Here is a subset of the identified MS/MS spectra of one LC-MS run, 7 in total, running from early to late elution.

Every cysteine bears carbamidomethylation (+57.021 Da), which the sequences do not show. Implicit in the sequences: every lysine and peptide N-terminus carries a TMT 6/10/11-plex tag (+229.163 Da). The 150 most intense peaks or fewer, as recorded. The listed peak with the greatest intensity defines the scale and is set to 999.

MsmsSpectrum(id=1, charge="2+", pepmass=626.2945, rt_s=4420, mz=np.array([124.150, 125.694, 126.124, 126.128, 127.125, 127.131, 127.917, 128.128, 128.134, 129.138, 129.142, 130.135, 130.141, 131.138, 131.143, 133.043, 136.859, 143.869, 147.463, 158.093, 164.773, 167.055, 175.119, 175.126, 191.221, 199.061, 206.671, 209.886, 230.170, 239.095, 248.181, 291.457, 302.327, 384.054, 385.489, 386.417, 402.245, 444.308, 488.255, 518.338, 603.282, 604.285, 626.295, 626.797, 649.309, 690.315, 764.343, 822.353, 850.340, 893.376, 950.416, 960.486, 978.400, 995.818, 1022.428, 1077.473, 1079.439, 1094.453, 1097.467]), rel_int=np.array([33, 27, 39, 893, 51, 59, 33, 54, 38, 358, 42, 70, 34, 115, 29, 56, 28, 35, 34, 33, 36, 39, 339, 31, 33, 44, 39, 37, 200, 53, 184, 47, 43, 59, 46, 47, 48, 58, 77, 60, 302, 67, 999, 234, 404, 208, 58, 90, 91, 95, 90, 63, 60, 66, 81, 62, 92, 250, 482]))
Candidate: EEDSCQVR, almost certain
PTMs: only the fixed ones
Backbone bonds with an ion: 7 of 7
Organism: Homo sapiens
Specificity: one end was not made by the enzyme
Explained peaks: 126.124 is reporter; 126.128 is reporter; 127.125 is reporter; 127.131 is reporter; 128.128 is reporter; 128.134 is reporter; 129.138 is reporter; 129.142 is reporter; 130.135 is reporter; 130.141 is reporter; 131.138 is reporter; 131.143 is reporter; 133.043 is C(cam) immonium; 158.093 is y(1)-NH3+; 175.119 is y(1)+; 230.170 is intact tag; 402.245 is y(3)+; 488.255 is b(2)+; 603.282 is b(3)+; 604.285 is b(3)+ 13C; 626.295 is precursor++; 626.797 is precursor++ 13C; 649.309 is y(5)+; 690.315 is b(4)+; 764.343 is y(6)+; 822.353 is a(5)+; 850.340 is b(5)+; 893.376 is y(7)+; 978.400 is b(6)+; 1077.473 is b(7)+

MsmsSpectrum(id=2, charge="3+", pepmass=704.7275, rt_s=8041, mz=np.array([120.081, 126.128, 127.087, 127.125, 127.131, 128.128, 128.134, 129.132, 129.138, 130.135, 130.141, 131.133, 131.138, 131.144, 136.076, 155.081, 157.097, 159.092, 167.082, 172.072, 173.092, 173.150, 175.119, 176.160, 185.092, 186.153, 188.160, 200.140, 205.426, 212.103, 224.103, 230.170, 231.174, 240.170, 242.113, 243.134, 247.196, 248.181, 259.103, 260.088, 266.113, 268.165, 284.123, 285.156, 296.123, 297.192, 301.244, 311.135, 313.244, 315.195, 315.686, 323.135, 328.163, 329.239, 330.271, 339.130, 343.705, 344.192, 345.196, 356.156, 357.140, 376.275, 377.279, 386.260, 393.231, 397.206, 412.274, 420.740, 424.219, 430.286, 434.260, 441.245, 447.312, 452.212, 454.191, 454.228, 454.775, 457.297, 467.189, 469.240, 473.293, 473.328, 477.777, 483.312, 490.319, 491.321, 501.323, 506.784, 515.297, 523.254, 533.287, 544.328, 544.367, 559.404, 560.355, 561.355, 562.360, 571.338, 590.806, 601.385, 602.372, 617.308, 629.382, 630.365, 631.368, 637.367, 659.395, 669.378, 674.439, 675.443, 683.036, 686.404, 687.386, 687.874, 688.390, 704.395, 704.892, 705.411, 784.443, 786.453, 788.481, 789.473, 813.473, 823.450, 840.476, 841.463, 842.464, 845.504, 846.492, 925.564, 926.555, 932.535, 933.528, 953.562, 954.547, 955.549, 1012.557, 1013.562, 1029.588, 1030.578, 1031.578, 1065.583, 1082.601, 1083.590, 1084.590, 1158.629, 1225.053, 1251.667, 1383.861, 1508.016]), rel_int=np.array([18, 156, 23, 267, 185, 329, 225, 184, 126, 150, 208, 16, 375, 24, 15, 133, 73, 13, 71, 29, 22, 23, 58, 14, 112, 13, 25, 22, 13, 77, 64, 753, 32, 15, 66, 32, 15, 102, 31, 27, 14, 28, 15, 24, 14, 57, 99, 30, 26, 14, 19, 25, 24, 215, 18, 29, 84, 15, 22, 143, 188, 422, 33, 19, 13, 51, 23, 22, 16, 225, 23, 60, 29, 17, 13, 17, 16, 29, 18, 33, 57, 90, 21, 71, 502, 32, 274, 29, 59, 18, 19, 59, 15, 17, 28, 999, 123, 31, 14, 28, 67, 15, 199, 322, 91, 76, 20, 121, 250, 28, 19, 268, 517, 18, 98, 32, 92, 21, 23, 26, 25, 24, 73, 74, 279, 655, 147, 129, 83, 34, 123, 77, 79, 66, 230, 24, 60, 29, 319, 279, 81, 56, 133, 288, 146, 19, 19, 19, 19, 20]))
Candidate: VTAQ(+0.98)GPGLEPSGNIANK, highly likely
PTMs: deamidation on Q4
Backbone bonds with an ion: 16 of 16
Organism: Homo sapiens
Explained peaks: 126.128 is reporter; 127.087 is internal GP-CO; 127.125 is reporter; 127.131 is reporter; 128.128 is reporter; 128.134 is reporter; 129.132 is reporter; 129.138 is reporter; 130.135 is reporter; 130.141 is reporter; 131.133 is reporter; 131.138 is reporter; 131.144 is reporter; 155.081 is internal GP; 157.097 is internal PS-CO; 167.082 is internal PS-H2O; 172.072 is internal GN; 173.092 is internal TA; 185.092 is internal PS; 212.103 is internal GPG; 224.103 is internal PSG-H2O; 230.170 is intact tag; 231.174 is intact tag 13C; 242.113 is internal PSG; 243.134 is internal LE; 259.103 is internal SGN; 268.165 is internal PGL; 284.123 is internal Q(+0.98)GP; 285.156 is internal GNI; 301.244 is a(1)+; 329.239 is b(1)+; 356.156 is internal PSGN; 376.275 is y(1)+; 377.279 is y(1)+ 13C; 397.206 is internal PGLE; 412.274 is b(2)-H2O+; 430.286 is b(2)+; 469.240 is internal PSGNI; 473.293 is y(2)-NH3+; 473.328 is a(3)+; 483.312 is b(3)-H2O+; 490.319 is y(2)+; 491.321 is y(2)+ 13C; 501.323 is b(3)+; 506.784 is y(8)-NH3++; 515.297 is y(8)++; 544.328 is y(3)-NH3+; 561.355 is y(3)+; 562.360 is y(3)+ 13C; 602.372 is a(4)+; 630.365 is b(4)+; 631.368 is b(4)+ 13C; 659.395 is a(5)+; 669.378 is b(5)-H2O+; 674.439 is y(4)+; 675.443 is y(4)+ 13C; 687.386 is b(5)+; 688.390 is b(5)+ 13C; 784.443 is b(6)+; 788.481 is y(5)+; 823.450 is b(7)-H2O+; 841.463 is b(7)+; 842.464 is b(7)+ 13C; 845.504 is y(6)+; 926.555 is a(8)+; 932.535 is y(7)+; 954.547 is b(8)+; 955.549 is b(8)+ 13C; 1012.557 is y(8)-NH3+; 1013.562 is y(8)-NH3+ 13C; 1029.588 is y(8)+; 1065.583 is b(9)-H2O+; 1083.590 is b(9)+; 1084.590 is b(9)+ 13C; 1158.629 is y(9)+

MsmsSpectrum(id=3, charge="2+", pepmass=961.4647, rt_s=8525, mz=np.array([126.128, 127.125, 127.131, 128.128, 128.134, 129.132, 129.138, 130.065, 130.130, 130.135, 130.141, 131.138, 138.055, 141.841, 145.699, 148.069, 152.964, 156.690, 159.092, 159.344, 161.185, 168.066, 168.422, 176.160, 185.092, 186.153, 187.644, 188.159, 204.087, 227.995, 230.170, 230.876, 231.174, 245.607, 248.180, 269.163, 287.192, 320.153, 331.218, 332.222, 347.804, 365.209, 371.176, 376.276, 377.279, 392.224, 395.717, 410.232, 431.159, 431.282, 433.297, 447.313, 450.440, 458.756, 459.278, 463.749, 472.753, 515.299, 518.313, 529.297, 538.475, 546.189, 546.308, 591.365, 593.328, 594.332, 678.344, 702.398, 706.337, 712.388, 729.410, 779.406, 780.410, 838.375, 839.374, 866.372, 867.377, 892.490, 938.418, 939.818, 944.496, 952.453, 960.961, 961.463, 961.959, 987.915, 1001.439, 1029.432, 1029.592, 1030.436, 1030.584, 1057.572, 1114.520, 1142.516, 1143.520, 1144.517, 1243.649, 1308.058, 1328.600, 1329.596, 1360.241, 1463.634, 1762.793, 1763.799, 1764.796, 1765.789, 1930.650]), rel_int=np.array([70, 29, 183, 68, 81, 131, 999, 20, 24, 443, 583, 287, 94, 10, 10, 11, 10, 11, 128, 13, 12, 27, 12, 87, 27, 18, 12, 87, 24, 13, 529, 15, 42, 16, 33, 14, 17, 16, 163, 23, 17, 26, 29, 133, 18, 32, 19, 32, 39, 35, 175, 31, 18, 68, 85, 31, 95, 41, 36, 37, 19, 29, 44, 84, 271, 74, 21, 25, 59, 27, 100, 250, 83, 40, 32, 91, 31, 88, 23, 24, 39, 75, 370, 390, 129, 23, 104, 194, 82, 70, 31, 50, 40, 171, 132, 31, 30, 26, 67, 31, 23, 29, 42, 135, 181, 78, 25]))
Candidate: TQSCCYLWCGK selected as M+1, almost certain
PTMs: only the fixed ones
Backbone bonds with an ion: 10 of 10
Organism: Homo sapiens
Explained peaks: 126.128 is reporter; 127.125 is reporter; 127.131 is reporter; 128.128 is reporter; 128.134 is reporter; 129.132 is reporter; 129.138 is reporter; 130.130 is reporter; 130.135 is reporter; 130.141 is reporter; 131.138 is reporter; 159.092 is W immonium; 230.170 is intact tag; 231.174 is intact tag 13C; 331.218 is b(1)+; 332.222 is b(1)+ 13C; 376.276 is y(1)+; 377.279 is y(1)+ 13C; 431.282 is a(2)+; 433.297 is y(2)+; 459.278 is b(2)+; 518.313 is a(3)+; 546.308 is b(3)+; 593.328 is y(3)+; 594.332 is y(3)+ 13C; 678.344 is a(4)+; 706.337 is b(4)+; 779.406 is y(4)+; 780.410 is y(4)+ 13C; 838.375 is a(5)+; 839.374 is a(5)+ 13C; 866.372 is b(5)+; 867.377 is b(5)+ 13C; 892.490 is y(5)+; 952.453 is precursor-NH3++; 960.961 is precursor++; 961.463 is precursor++ 13C; 961.959 is precursor++ 13C2; 1001.439 is a(6)+; 1029.432 is b(6)+; 1030.436 is b(6)+ 13C; 1114.520 is a(7)+; 1142.516 is b(7)+; 1143.520 is b(7)+ 13C; 1144.517 is b(7)+ 13C2; 1328.600 is b(8)+; 1329.596 is b(8)+ 13C

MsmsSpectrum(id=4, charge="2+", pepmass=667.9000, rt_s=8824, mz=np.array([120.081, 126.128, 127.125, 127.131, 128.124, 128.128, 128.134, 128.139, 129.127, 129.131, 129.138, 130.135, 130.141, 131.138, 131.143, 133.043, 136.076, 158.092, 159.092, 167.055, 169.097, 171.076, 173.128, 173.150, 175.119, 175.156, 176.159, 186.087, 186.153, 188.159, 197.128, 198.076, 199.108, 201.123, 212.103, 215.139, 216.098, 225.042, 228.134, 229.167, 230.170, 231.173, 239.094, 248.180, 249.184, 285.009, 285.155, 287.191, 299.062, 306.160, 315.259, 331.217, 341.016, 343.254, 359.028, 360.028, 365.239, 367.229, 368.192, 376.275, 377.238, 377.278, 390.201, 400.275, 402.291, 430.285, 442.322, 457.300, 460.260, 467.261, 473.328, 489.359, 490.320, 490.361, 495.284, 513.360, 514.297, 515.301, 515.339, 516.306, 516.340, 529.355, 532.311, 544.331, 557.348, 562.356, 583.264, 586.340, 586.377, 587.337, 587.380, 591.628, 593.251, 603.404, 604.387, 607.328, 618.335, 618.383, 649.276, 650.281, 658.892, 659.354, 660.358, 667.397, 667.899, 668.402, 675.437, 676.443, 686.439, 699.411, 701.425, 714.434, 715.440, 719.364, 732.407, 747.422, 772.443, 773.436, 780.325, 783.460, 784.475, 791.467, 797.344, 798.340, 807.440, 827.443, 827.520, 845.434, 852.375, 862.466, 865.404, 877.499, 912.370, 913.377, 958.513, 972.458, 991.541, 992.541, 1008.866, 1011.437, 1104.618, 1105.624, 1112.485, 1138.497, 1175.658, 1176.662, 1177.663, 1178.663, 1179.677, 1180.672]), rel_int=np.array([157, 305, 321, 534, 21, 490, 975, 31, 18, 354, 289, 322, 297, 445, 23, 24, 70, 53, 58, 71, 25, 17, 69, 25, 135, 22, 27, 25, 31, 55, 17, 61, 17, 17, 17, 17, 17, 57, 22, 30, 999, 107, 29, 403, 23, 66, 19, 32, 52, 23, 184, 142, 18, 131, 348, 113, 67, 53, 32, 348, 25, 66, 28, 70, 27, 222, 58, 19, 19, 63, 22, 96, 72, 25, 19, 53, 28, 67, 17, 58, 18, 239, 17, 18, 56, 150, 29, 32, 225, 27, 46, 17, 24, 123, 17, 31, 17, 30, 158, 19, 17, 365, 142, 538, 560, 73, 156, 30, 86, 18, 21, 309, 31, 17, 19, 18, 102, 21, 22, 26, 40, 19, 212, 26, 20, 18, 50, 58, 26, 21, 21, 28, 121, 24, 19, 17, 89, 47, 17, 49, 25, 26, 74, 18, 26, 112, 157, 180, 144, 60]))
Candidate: INSDIWK selected as M+1, almost certain
PTMs: only the fixed ones
Backbone bonds with an ion: 6 of 6
Organism: Homo sapiens
Explained peaks: 126.128 is reporter; 127.125 is reporter; 127.131 is reporter; 128.124 is reporter; 128.128 is reporter; 128.134 is reporter; 128.139 is reporter; 129.127 is reporter; 129.131 is reporter; 129.138 is reporter; 130.135 is reporter; 130.141 is reporter; 131.138 is reporter; 131.143 is reporter; 159.092 is W immonium; 230.170 is intact tag; 231.173 is intact tag 13C; 315.259 is a(1)+; 343.254 is b(1)+; 376.275 is y(1)+; 377.278 is y(1)+ 13C; 457.300 is b(2)+; 516.340 is a(3)+; 544.331 is b(3)+; 562.356 is y(2)+; 658.892 is precursor-NH3++; 659.354 is b(4)+; 660.358 is b(4)+ 13C; 667.397 is precursor++; 667.899 is precursor++ 13C; 668.402 is precursor++ 13C2; 675.437 is y(3)+; 676.443 is y(3)+ 13C; 772.443 is b(5)+; 773.436 is y(4)-NH3+; 877.499 is y(5)+; 958.513 is b(6)+; 991.541 is y(6)+; 992.541 is y(6)+ 13C

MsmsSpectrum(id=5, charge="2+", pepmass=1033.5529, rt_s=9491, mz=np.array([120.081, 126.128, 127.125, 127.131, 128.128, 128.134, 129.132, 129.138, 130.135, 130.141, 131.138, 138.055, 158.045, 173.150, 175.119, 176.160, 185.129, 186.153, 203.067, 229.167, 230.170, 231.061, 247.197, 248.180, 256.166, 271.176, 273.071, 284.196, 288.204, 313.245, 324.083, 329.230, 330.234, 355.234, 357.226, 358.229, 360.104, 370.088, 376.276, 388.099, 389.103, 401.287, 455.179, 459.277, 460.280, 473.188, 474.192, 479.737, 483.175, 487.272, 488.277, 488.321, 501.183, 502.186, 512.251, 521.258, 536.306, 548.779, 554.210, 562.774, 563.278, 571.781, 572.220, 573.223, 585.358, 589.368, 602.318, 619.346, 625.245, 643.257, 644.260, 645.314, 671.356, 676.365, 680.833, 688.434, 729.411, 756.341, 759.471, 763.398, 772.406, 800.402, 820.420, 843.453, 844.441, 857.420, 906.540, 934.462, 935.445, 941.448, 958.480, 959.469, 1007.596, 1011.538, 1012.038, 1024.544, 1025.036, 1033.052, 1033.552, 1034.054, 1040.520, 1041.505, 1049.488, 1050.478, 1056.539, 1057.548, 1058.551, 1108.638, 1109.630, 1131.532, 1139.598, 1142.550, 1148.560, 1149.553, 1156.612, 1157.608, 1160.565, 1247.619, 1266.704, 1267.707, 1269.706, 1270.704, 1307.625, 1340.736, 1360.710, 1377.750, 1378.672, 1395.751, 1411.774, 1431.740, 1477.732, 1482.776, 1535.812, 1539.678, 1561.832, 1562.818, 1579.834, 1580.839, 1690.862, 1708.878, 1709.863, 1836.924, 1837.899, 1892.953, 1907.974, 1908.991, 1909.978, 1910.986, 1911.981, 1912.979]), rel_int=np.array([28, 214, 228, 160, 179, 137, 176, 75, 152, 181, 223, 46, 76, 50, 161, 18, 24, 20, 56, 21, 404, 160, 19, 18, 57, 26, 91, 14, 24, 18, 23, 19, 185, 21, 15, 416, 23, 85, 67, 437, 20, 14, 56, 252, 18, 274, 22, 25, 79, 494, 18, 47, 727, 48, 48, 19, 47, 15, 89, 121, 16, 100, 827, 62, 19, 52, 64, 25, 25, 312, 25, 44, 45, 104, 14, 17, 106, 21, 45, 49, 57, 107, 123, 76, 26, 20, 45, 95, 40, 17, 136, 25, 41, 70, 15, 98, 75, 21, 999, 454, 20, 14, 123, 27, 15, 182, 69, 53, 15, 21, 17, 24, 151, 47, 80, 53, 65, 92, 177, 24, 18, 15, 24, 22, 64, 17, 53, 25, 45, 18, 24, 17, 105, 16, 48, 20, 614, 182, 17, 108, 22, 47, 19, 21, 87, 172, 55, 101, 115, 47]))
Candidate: QEPSQ(+0.98)GTTTFAVTSILR, almost certain
PTMs: deamidation on Q5
Backbone bonds with an ion: 16 of 16
Organism: Homo sapiens
Explained peaks: 120.081 is F immonium; 126.128 is reporter; 127.125 is reporter; 127.131 is reporter; 128.128 is reporter; 128.134 is reporter; 129.132 is reporter; 129.138 is reporter; 130.135 is reporter; 130.141 is reporter; 131.138 is reporter; 175.119 is y(1)+; 230.170 is intact tag; 271.176 is y(2)-NH3+; 288.204 is y(2)+; 330.234 is a(1)+; 358.229 is b(1)+; 401.287 is y(3)+; 459.277 is a(2)+; 460.280 is a(2)+ 13C; 487.272 is b(2)+; 488.277 is b(2)+ 13C; 488.321 is y(4)+; 589.368 is y(5)+; 671.356 is b(4)+; 688.434 is y(6)+; 759.471 is y(7)+; 772.406 is a(5)+; 800.402 is b(5)+; 857.420 is b(6)+; 906.540 is y(8)+; 941.448 is b(7)-NH3+; 1007.596 is y(9)+; 1024.544 is precursor-H2O++; 1033.552 is precursor++; 1034.054 is precursor++ 13C; 1041.505 is b(8)-H2O+; 1108.638 is y(10)+; 1142.550 is b(9)-H2O+; 1160.565 is b(9)+; 1266.704 is y(12)+; 1267.707 is y(12)+ 13C; 1307.625 is b(10)+; 1377.750 is y(13)-H2O+; 1378.672 is b(11)+; 1395.751 is y(13)+; 1477.732 is b(12)+; 1482.776 is y(14)+; 1561.832 is y(15)-H2O+; 1579.834 is y(15)+; 1580.839 is y(15)+ 13C; 1690.862 is y(16)-H2O+; 1708.878 is y(16)+

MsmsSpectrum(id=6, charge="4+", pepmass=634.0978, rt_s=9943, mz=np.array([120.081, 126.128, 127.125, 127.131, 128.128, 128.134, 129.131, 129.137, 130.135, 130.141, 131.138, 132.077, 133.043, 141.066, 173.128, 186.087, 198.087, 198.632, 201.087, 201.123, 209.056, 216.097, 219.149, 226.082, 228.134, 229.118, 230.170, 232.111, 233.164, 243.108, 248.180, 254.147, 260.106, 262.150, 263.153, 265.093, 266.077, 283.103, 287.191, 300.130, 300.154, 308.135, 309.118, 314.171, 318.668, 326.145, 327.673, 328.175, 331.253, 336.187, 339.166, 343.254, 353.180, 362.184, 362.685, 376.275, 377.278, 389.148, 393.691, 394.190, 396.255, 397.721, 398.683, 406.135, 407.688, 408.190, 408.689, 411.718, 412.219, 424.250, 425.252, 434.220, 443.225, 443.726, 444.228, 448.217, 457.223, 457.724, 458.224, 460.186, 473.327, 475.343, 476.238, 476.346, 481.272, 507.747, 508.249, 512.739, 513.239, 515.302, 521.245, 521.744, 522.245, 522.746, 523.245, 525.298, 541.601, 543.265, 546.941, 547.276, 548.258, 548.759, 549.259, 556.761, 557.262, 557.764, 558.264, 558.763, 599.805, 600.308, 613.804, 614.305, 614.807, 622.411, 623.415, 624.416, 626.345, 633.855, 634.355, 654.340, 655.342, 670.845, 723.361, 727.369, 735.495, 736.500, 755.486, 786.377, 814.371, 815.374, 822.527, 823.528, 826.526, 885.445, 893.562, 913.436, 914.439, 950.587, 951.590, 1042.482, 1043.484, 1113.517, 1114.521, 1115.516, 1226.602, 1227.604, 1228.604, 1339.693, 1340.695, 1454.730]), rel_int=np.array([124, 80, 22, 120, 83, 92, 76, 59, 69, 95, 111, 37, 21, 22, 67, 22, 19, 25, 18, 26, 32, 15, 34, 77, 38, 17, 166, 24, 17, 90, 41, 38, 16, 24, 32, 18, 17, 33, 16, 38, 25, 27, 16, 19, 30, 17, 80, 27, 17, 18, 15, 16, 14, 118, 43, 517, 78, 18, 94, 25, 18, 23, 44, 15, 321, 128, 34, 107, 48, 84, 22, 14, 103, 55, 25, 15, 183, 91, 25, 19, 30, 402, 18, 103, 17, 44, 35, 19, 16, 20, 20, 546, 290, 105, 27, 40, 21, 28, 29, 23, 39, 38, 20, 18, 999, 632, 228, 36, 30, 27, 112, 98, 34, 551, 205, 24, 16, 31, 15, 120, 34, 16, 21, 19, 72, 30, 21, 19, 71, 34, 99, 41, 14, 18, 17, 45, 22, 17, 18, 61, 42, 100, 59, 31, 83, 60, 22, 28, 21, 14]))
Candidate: GHTECVEALINQGASIFVK selected as M+2, almost certain
PTMs: only the fixed ones
Backbone bonds with an ion: 18 of 18
Organism: Homo sapiens
Explained peaks: 120.081 is F immonium; 126.128 is reporter; 127.125 is reporter; 127.131 is reporter; 128.128 is reporter; 128.134 is reporter; 129.131 is reporter; 129.137 is reporter; 130.135 is reporter; 130.141 is reporter; 131.138 is reporter; 133.043 is C(cam) immonium; 173.128 is internal SI-CO; 186.087 is internal QG; 198.087 is internal GAS-H2O; 201.087 is internal EA; 201.123 is internal SI; 216.097 is internal GAS; 228.134 is internal IN; 229.118 is internal VE; 230.170 is intact tag; 232.111 is internal CV-CO; 243.108 is internal NQ; 254.147 is b(3)-H2O++; 260.106 is internal CV; 263.153 is b(3)++; 287.191 is b(1)+; 300.130 is internal NQG; 300.154 is internal VEA; 314.171 is internal EAL; 318.668 is b(4)-H2O++; 327.673 is b(4)++; 328.175 is b(4)++ 13C; 376.275 is y(1)+; 377.278 is y(1)+ 13C; 389.148 is internal ECV; 396.255 is a(2)+; 398.683 is b(5)-H2O++; 407.688 is b(5)++; 408.190 is b(5)++ 13C; 408.689 is b(5)++ 13C2; 424.250 is b(2)+; 425.252 is b(2)+ 13C; 448.217 is b(6)-H2O++; 457.223 is b(6)++; 457.724 is b(6)++ 13C; 458.224 is b(6)++ 13C2; 460.186 is internal CVEA; 475.343 is y(2)+; 476.346 is y(2)+ 13C; 512.739 is b(7)-H2O++; 513.239 is b(7)-H2O++ 13C; 521.744 is b(7)++; 522.245 is b(7)++ 13C; 522.746 is b(7)++ 13C2; 523.245 is b(7)++ 13C3; 525.298 is b(3)+; 548.258 is b(8)-H2O++; 548.759 is b(8)-H2O++ 13C; 549.259 is b(8)-H2O++ 13C2; 557.262 is b(8)++; 557.764 is b(8)++ 13C; 558.264 is b(8)++ 13C2; 558.763 is b(8)++ 13C3; 613.804 is b(9)++; 614.305 is b(9)++ 13C; 614.807 is b(9)++ 13C2; 622.411 is y(3)+; 623.415 is y(3)+ 13C; 624.416 is y(3)+ 13C2; 626.345 is a(4)+; 654.340 is b(4)+; 655.342 is b(4)+ 13C; 727.369 is b(11)++; 735.495 is y(4)+; 736.500 is y(4)+ 13C; 786.377 is a(5)+; 814.371 is b(5)+; 815.374 is b(5)+ 13C; 822.527 is y(5)+; 823.528 is y(5)+ 13C; 885.445 is a(6)+; 893.562 is y(6)+; 913.436 is b(6)+; 914.439 is b(6)+ 13C; 950.587 is y(7)+; 951.590 is y(7)+ 13C; 1042.482 is b(7)+; 1043.484 is b(7)+ 13C; 1113.517 is b(8)+; 1114.521 is b(8)+ 13C; 1115.516 is b(8)+ 13C2; 1226.602 is b(9)+; 1227.604 is b(9)+ 13C; 1228.604 is b(9)+ 13C2; 1339.693 is b(10)+; 1340.695 is b(10)+ 13C

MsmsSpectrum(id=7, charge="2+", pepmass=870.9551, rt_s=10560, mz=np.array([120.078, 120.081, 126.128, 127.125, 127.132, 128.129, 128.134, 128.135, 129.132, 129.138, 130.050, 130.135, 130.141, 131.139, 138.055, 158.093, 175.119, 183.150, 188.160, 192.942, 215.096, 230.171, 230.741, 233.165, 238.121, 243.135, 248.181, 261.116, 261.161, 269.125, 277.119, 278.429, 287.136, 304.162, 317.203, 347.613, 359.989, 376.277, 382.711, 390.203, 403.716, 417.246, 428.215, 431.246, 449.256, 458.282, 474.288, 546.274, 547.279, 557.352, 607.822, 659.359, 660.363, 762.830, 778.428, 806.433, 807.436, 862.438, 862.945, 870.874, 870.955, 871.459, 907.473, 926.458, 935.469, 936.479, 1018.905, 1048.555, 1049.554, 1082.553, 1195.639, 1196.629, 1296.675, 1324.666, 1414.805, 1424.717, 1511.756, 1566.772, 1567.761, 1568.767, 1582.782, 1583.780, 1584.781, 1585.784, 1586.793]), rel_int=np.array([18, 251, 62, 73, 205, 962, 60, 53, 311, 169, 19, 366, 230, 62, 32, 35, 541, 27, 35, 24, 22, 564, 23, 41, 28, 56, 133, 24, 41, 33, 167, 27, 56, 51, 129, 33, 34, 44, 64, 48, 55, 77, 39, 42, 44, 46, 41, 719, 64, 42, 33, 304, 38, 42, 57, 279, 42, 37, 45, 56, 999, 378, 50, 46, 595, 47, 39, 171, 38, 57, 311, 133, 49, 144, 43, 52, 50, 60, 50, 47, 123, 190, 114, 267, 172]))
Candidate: SNDLFEIFEIER, almost certain
PTMs: only the fixed ones
Backbone bonds with an ion: 10 of 11
Organism: Homo sapiens
Specificity: one end was not made by the enzyme
Explained peaks: 120.081 is F immonium; 126.128 is reporter; 127.125 is reporter; 127.132 is reporter; 128.129 is reporter; 128.134 is reporter; 128.135 is reporter; 129.132 is reporter; 129.138 is reporter; 130.135 is reporter; 130.141 is reporter; 131.139 is reporter; 158.093 is y(1)-NH3+; 175.119 is y(1)+; 230.171 is intact tag; 233.165 is internal LF-CO; 243.135 is internal EI; 261.161 is internal LF; 277.119 is internal FE; 287.136 is y(2)-NH3+; 304.162 is y(2)+; 317.203 is b(1)+; 390.203 is internal LFE; 417.246 is y(3)+; 431.246 is b(2)+; 546.274 is b(3)+; 547.279 is b(3)+ 13C; 659.359 is b(4)+; 660.363 is b(4)+ 13C; 778.428 is a(5)+; 806.433 is b(5)+; 807.436 is b(5)+ 13C; 862.438 is precursor-NH3++; 862.945 is precursor-NH3++ 13C; 870.955 is precursor++; 871.459 is precursor++ 13C; 907.473 is a(6)+; 935.469 is b(6)+; 936.479 is b(6)+ 13C; 1048.555 is b(7)+; 1049.554 is b(7)+ 13C; 1082.553 is y(8)+; 1296.675 is a(9)+; 1324.666 is b(9)+; 1424.717 is y(11)+

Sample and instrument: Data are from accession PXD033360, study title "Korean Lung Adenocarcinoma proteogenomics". Sample: Homo sapiens. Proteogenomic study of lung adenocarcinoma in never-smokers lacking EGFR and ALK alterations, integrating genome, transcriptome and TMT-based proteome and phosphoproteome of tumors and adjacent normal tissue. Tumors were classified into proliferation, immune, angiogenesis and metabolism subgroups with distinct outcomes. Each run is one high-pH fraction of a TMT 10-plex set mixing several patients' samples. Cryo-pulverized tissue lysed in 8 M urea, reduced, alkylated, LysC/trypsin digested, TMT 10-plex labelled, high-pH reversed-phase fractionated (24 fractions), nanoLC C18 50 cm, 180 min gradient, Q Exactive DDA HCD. The sample: material: lung tissue; clinical group: never-smoker lung adenocarcinoma without EGFR or ALK alteration; extract: tryptic peptides, high-pH reversed-phase fraction, global proteome; fraction: 12. The proteins were cleaved with trypsin. Precursors were fragmented using HCD; instrument: Q Exactive.